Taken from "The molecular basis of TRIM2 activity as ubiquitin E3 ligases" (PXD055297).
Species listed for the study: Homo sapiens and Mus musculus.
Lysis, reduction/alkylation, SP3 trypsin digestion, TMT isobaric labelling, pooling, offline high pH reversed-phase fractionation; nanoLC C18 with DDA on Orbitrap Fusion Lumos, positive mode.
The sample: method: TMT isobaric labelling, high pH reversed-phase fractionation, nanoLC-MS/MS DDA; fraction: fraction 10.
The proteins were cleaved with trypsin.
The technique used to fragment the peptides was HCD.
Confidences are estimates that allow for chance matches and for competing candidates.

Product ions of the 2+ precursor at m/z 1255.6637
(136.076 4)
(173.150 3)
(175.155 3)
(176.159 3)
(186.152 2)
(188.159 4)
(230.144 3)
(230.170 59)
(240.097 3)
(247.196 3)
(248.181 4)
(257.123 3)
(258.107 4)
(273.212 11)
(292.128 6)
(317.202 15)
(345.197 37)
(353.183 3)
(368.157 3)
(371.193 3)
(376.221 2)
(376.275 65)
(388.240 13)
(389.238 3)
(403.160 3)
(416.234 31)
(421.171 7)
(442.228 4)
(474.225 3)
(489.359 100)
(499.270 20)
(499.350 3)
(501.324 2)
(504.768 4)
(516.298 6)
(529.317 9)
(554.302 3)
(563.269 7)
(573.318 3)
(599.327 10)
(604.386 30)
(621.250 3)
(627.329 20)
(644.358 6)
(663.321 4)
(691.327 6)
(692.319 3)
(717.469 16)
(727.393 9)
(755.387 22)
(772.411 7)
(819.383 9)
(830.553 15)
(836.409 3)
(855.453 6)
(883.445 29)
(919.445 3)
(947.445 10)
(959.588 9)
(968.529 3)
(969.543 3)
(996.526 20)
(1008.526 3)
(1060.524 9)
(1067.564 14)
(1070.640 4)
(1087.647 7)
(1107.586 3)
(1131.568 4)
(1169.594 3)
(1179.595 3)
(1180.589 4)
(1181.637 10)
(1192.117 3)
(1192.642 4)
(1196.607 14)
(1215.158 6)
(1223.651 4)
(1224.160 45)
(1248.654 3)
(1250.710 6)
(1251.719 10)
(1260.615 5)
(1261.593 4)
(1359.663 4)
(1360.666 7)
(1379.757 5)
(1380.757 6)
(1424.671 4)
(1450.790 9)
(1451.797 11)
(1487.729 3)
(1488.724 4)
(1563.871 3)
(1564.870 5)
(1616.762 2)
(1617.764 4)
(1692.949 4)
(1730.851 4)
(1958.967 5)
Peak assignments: [(136.076, "Imm-Y"), (230.170, "tag ion"), (240.097, "QE-18 internal"), (257.123, "QQ internal"), (258.107, "QE internal"), (292.128, "YQ internal"), (317.202, "a1"), (345.197, "b1"), (353.183, "QEL-18 internal"), (371.193, "QEL internal"), (376.275, "y1"), (388.240, "a2"), (403.160, "EYQ-18 internal"), (416.234, "b2"), (421.171, "EYQ internal"), (442.228, "QLAE internal"), (489.359, "y2"), (499.270, "b3-64"), (563.269, "b3"), (604.386, "y3"), (627.329, "b4-64"), (691.327, "b4"), (717.469, "y4"), (755.387, "b5-64"), (819.383, "b5"), (830.553, "y5"), (883.445, "b6-64"), (919.445, "a6"), (947.445, "b6"), (959.588, "y6"), (996.526, "b7-64"), (1060.524, "b7"), (1067.564, "b8-64"), (1087.647, "y7"), (1131.568, "b8"), (1196.607, "b9-64"), (1250.710, "y8"), (1260.615, "b9"), (1359.663, "b10-64"), (1360.666, "b10-64 M+1"), (1379.757, "y9"), (1380.757, "y9 M+1"), (1450.790, "y10"), (1451.797, "y10 M+1"), (1487.729, "b11-64"), (1488.724, "b11-64 M+1"), (1563.871, "y11"), (1564.870, "y11 M+1")]
Ranked matches:
  [+229.1629]-DAM[+15.9949]QQQLAEYQELLDIK[+229.1629] (almost certain, 99%)
Chemical formula: C104[13C]8H182N24[15N]2O36S
Monoisotopic mass: 2509.3140 Da
Mass error: -0.5 ppm
Intensity explained: 72%
Cleavages seen: 16 of 16
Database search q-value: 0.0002
Protein: Lamin-B2 (Lmnb2, P21619)
Location: 343-359